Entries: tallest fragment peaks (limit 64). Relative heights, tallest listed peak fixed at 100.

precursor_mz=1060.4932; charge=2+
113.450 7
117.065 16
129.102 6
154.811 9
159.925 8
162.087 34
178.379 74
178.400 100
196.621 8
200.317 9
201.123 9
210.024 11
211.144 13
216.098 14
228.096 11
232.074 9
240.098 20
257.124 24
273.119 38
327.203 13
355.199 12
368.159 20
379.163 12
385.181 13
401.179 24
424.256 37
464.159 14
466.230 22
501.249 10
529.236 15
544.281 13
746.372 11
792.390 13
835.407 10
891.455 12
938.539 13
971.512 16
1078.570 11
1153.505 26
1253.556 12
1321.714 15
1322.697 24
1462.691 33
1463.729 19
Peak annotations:
544.28 → y4
835.41 → y6 +YQ
1153.51 → y9 +C[+57.0215]AS
1462.69 → y12 +PLV
273.12 → b2 +[+57.0215]-SQ
401.18 → b3 +Q
529.24 → b4 +Q
129.10 → y1-H2O
117.07 → a1
379.16 → internal-SYQ
385.18 → internal-QQQ
Proposed peptide: [+57.0215]-SQQQEPLVC[+57.0215]ASYQSYFK
Match probability: 35%
Lower-ranked matches: none of these (confidence 65%)

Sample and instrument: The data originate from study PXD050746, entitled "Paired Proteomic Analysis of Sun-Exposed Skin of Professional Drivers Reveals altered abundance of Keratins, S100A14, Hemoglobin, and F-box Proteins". Organism: Homo sapiens. Experimental condition: material: facial skin (microdermabrasion sample). Proteins were digested with trypsin. The spectra come from Orbitrap Fusion Lumos, and fragmentation was by HCD.